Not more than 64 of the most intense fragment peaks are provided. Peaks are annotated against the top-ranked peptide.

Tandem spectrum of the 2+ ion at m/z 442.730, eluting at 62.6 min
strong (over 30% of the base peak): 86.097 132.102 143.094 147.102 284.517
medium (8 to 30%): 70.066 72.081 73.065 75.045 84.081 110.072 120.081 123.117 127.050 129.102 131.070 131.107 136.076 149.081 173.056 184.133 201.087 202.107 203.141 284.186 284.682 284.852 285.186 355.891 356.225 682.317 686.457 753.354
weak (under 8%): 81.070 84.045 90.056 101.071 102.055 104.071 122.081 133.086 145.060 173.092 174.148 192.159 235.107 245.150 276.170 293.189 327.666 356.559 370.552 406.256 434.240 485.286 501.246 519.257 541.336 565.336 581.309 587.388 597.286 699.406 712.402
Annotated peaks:
132.102	y1+ +L
203.141	y2+ +A
565.336	y5+ +KAY
712.402	y6+ +F
173.056	b2+ +GD
519.257	b5+ +FKA
682.317	b6+ +Y
753.354	b7+ +A
501.246	b5-H2O+
145.060	a2+
434.240	int. KAYA
84.081	imm. K-NH3
86.097	imm. L/I
120.081	imm. F
136.076	imm. Y
Proposed peptide: GDFKAYAL
Conf.: probable, 95%
PTMs: none | Elemental formula: C42H61N9O12 | Theoretical neutral mass: 883.4440 Da | Matched intensity: 35% | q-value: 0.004 | Residues whose order the peaks leave open: G1-D2, K4-A5

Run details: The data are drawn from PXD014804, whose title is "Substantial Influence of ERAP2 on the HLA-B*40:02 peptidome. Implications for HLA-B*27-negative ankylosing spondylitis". The sample comes from Homo sapiens. Recorded for this sample: strain: HMy2.C1R transfected with HLA-B*40:02; material: B lymphoblastoid cells; extract: HLA class I-bound peptides (W6/32 immunoaffinity, acid elution). No protease digestion was performed before the peptides were measured. Spectra were acquired by HCD fragmentation; the instrument was Q Exactive.